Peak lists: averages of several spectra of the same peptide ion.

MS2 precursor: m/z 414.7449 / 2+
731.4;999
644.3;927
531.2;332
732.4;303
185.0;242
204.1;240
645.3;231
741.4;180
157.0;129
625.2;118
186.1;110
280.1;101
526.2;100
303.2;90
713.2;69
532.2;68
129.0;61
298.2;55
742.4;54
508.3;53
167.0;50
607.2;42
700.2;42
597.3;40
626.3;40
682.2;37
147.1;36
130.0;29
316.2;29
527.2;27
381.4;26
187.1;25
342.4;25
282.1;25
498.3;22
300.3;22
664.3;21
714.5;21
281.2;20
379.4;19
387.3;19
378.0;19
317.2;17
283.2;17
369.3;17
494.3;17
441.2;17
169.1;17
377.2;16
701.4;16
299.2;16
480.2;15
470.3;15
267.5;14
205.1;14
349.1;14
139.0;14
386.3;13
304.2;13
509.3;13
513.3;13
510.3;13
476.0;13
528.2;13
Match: PSLDLVGK, confident
Modifications: none; Elemental formula: C37H65N9O12; Backbone bonds with an ion: 6 of 7; Residues the ladder does not order: D4-L5
Labelled peaks:
- y(1)-H2O, 129.0
- y(1), 147.1
- a(2), 157.0
- b(2)-H2O, 167.0
- b(2), 185.0
- y(2), 204.1
- b(3)-H2O, 280.1
- b(3), 298.2
- y(3), 303.2
- a(5), 498.3
- b(5)-H2O, 508.3
- b(5)-H2O isotope, 509.3
- b(5), 526.2
- b(5) isotope, 527.2
- y(5), 531.2
- y(5) isotope, 532.2
- a(6), 597.3
- b(6)-H2O, 607.2
- b(6), 625.2
- y(6), 644.3
- y(6) isotope, 645.3
- b(7)-H2O, 664.3
- b(7), 682.2
- y(7), 731.4
- y(7) isotope, 732.4

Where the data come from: Organism: Escherichia coli. How were the ions fragmented? By CID. Fragment m/z values are accurate only to about 0.5.